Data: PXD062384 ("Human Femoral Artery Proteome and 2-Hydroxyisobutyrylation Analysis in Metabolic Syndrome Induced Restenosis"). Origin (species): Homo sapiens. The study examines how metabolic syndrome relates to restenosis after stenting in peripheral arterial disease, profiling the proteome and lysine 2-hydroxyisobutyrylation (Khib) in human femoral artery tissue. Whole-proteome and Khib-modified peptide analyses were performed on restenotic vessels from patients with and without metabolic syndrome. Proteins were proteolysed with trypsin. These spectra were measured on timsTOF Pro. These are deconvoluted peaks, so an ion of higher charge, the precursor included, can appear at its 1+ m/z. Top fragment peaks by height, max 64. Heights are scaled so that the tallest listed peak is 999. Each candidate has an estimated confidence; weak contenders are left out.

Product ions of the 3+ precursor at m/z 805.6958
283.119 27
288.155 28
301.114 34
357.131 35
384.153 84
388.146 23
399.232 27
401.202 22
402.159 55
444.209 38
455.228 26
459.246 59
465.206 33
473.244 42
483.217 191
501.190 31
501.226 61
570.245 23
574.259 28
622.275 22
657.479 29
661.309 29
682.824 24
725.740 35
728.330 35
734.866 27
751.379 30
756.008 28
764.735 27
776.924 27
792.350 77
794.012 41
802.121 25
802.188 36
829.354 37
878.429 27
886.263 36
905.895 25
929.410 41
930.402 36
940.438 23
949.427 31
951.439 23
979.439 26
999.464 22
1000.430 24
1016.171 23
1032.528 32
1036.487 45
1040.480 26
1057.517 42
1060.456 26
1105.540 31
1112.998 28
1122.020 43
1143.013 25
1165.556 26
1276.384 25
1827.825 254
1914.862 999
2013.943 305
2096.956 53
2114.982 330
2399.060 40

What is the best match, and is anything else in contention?
* N(deam)GQTVSGLDANWLEHMSDHFR | fairly high, 95%

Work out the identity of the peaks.
y16 = 1914.862; y18 = 2114.982; y17 = 2013.943; y15 = 1827.825; b5-H2O = 483.217; b4-H2O = 384.153; y6 = 792.350; b5 = 501.226; y3 = 459.246; b4 = 402.159; y18-H2O = 2096.956; y19++ = 1122.020; y7 = 929.410; y13++ = 829.354; b3 = 301.114; y7++ = 465.206; y16-NH3++ = 949.427; y5 = 661.309; y19-H2O++ = 1112.998; int TVS = 288.155; b11-H2O = 1040.480; y15-NH3++ = 905.895; b6-H2O = 570.245

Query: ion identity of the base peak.
The peak at m/z 1914.862 is the ion y16, which here means the last 16 residues (SGLDANWLEHMSDHFR), charge 1+.